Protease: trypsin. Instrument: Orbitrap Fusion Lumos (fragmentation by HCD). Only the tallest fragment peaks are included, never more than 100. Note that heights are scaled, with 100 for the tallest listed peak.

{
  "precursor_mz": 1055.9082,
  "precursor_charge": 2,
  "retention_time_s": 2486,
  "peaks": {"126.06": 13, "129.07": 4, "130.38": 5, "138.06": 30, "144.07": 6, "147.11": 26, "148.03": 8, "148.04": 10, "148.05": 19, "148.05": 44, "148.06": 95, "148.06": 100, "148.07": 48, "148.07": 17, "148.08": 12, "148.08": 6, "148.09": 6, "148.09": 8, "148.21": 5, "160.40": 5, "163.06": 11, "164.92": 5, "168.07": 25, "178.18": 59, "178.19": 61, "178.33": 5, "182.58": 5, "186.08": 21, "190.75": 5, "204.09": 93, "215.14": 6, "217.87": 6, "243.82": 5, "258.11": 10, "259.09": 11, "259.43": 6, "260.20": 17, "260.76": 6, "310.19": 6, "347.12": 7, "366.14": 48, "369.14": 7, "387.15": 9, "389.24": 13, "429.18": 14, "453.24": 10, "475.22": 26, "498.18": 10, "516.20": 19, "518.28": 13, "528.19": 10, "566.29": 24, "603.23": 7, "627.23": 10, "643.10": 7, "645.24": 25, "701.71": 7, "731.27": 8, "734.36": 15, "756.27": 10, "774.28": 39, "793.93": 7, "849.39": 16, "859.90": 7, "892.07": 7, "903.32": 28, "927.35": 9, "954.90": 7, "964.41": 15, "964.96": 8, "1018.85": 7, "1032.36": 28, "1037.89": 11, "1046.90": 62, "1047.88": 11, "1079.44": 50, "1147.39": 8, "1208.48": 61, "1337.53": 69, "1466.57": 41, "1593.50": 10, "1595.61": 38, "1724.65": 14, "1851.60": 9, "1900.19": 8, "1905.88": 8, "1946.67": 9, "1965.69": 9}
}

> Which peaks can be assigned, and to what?
b2	129.07
y1	147.11
b3	258.11
internal-EE	259.09
y2	260.20
b4-H2O	369.14
b4	387.15
y3	389.24
b5-H2O	498.18
b5	516.20
y4	518.28
b6-H2O	627.23
b6	645.24
y6	734.36
b7-H2O	756.27
b7	774.28
y7	849.39
b8	903.32
y15^2+	927.35
y8	964.41
b9	1032.36
precursor-H2O^2+	1046.90
y9	1079.44
b10	1147.39
y10	1208.48
y11	1337.53
y12	1466.57
y13	1595.61
y14	1724.65
b16	1851.60
b17-H2O	1946.67

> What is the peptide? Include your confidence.
GAEEEEEEEDDDSEEEIK
Estimated confidence: high

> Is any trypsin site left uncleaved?
None were missed.

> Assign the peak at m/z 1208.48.
That's y10 at m/z 1208.48, in other words the last 10 residues (EDDDSEEEIK), charge 1+.

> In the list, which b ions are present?
b2, b3, b4, b5, b6, b7, b8, b9, b10 and b16.